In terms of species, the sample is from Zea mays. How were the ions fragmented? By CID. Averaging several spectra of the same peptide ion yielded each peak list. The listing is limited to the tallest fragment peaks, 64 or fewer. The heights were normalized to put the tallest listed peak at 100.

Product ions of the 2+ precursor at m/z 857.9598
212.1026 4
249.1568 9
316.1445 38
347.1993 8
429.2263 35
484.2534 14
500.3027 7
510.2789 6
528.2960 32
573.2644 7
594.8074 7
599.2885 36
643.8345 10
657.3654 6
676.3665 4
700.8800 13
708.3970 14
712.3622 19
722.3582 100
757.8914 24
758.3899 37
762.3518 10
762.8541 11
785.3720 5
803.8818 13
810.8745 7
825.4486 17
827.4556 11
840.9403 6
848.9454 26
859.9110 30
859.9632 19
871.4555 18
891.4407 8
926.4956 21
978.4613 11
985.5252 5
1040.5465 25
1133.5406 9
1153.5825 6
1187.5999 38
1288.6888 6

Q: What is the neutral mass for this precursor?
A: It is 1713.905 Da, since (m/z − 1.00728) × 2 gives that value.

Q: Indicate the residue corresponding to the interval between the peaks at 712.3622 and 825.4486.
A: The residue matching the gap of 113.0864 is leucine or isoleucine (L/I), residue mass 113.0841.

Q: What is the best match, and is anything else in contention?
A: SIDLVFNTLLDHATR
Chance of being right: 0.99

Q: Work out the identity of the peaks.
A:
| m/z | ion |
|---|---|
| 347.1993 | y3 |
| 484.2534 | y4 |
| 599.2885 | y5 |
| 712.3622 | y6 |
| 825.4486 | y7 |
| 926.4956 | y8 |
| 1040.5465 | y9 |
| 1187.5999 | y10 |
| 643.8345 | y11^2+ |
| 757.8914 | y13^2+ |
| 316.1445 | b3 |
| 429.2263 | b4 |
| 528.2960 | b5 |
| 510.2789 | b5-H2O |
| 985.5252 | b9-H2O |
| 500.3027 | a5 |
| 848.9454 | precursor-H2O^2+ |
| 758.3899 | y13^2+ isotope |

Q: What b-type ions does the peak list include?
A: b3, b4 and b5.

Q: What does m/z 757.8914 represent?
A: At m/z 757.8914 the ion is y13^2+, which denotes the last 13 residues (DLVFNTLLDHATR), charge 2+.

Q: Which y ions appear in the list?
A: y3, y4, y5, y6, y7, y8, y9, y10, y11 and y13.